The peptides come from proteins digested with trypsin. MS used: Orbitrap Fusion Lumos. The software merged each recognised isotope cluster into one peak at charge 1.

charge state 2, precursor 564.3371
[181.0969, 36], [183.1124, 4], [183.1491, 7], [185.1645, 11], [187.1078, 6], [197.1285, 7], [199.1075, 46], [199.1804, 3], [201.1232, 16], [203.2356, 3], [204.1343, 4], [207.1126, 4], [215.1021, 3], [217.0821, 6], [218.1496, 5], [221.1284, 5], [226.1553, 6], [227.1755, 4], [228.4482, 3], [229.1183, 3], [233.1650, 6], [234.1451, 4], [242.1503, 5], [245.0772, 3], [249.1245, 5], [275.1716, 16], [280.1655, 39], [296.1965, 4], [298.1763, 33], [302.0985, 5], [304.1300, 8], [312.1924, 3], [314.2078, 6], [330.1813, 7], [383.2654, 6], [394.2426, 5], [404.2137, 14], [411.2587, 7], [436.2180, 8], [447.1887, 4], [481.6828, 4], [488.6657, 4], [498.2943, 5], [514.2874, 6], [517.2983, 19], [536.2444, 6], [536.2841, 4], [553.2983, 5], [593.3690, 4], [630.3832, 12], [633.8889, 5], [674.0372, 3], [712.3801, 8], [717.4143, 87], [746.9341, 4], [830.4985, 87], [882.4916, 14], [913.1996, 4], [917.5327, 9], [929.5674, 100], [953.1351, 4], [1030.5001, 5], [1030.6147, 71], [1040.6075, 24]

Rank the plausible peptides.
PTVISIIEGAK
ID confidence: 0.99

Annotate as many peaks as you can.
y2 = 218.1496, y3 = 275.1716, y4 = 404.2137, y5 = 517.2983, y6 = 630.3832, y7 = 717.4143, y8 = 830.4985, y9 = 929.5674, y10 = 1030.6147, b2 = 199.1075, b3 = 298.1763, b4 = 411.2587, b5 = 498.2943, y2-NH3 = 201.1232, b2-H2O = 181.0969, b3-H2O = 280.1655, b6-H2O = 593.3690, a4 = 383.2654, int(II-CO) = 199.1804, int(II) = 227.1755, int(TVI-H2O) = 296.1965, int(TVI) = 314.2078